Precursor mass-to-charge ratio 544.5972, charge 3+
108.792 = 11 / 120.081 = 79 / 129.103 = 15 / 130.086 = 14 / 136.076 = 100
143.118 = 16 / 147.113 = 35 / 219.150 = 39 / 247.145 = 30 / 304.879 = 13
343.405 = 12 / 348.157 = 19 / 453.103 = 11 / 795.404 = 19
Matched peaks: {"147.113": "y1", "795.404": "y7", "247.145": "b2", "129.103": "y1-H2O", "130.086": "y1-NH3", "219.150": "a2", "348.157": "int. PYS", "120.081": "imm F", "136.076": "imm Y"}
Proposed sequence: FVENPYSPGSLMYK
Estimated probability: 60%
Runners-up: none

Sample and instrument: In terms of species, the sample is from Bacillus subtilis subsp. subtilis str. 168. Conditions of this sample: strain: 168. Enzyme: trypsin. Spectra from Q Exactive.